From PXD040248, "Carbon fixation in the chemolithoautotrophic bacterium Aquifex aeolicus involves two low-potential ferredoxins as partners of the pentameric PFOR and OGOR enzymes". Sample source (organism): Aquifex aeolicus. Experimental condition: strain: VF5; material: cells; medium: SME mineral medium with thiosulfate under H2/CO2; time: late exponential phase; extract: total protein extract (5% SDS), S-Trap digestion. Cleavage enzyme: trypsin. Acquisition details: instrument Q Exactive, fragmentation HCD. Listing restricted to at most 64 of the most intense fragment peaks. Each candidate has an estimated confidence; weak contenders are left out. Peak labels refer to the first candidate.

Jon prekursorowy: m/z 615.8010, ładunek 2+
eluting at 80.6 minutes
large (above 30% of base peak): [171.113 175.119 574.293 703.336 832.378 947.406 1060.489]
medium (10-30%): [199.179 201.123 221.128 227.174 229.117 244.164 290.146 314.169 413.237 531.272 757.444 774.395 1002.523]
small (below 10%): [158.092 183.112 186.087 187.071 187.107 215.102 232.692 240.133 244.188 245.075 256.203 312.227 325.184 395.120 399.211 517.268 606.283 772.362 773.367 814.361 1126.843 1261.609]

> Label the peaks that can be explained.
- 947.406: y8
- 574.293: y5
- 1060.489: y9
- 832.378: y7
- 703.336: y6
- 175.119: y1
- 171.113: b2
- 229.117: int(LD)
- 199.179: int(IL-CO)
- 227.174: int(IL)
- 201.123: int(LD-CO)
- 290.146: y2
- 158.092: y1-NH3
- 814.361: y7-H2O
- 245.075: int(DE)
- 517.268: y4
- 187.071: int(EG)
- 256.203: a3

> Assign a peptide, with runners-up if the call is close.
GILDEEGNIDR (99%)

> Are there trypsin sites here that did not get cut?
None present.

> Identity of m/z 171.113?
The identity of the m/z 171.113 peak is b2: the first 2 residues (GI), charge 1+.

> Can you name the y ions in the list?
y1, y2, y4, y5, y6, y7, y8 and y9.